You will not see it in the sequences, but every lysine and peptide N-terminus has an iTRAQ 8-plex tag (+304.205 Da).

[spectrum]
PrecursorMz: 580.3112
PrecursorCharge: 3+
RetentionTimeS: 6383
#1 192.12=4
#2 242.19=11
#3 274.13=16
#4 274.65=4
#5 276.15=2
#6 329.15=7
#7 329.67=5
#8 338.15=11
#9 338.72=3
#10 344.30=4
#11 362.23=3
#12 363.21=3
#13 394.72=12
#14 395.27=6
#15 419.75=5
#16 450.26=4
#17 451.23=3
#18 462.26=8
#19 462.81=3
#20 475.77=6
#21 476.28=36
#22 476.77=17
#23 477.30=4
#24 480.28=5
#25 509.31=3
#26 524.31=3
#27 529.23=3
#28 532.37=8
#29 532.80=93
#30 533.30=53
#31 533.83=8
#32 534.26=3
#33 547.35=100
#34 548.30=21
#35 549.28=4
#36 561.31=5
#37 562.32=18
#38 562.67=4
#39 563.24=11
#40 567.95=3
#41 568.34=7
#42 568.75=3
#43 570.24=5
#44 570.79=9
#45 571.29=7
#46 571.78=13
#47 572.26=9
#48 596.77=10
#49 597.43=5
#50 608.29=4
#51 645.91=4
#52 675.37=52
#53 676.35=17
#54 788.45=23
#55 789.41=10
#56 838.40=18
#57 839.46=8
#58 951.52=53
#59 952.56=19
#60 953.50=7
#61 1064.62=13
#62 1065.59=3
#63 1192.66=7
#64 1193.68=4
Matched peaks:
y5 2+	274.13
y2	276.15
y6-H2O 2+	329.15
y6 2+	338.15
b1	362.23
y3	363.21
y7 2+	394.72
y4	450.26
b6 2+	476.28
b2	509.31
y5-H2O	529.23
b7 2+	532.80
y5	547.35
y5 M+1	548.30
b8 2+	596.77
b3	608.29
y6	675.37
y6 M+1	676.35
y7	788.45
y7 M+1	789.41
b5	838.40
b5 M+1	839.46
b6	951.52
b6 M+1	952.56
b7	1064.62
b7 M+1	1065.59
b8	1192.66
b8 M+1	1193.68
Peptide: GFVDDIIQPSSTR, 99%
Formula: C69[13C]7H123N20[15N]O25
Calculated mass: 1737.9204 Da
Mass error: -5.0 ppm
Backbone bonds with an ion: 10 of 12
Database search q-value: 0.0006
Protein's organism: Homo sapiens
Observed mass: 1737.912 Da
Residues whose order the peaks leave open: T12-R13

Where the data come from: The analysed material came from Homo sapiens. The sample: material: brain frontal lobe extract; clinical group: non-dementia postmortem; extract: streptavidin affinity capture eluate with biotinylated somatostatin peptide baits; mixed baits: SST28, SST14, SST14Δ7–10 control. Proteolysis was carried out with trypsin. The fragmentation method was CID, and the measurements were made on Orbitrap Fusion ETD. Low-resolution MS/MS; allow 0.5 m/z on fragment masses.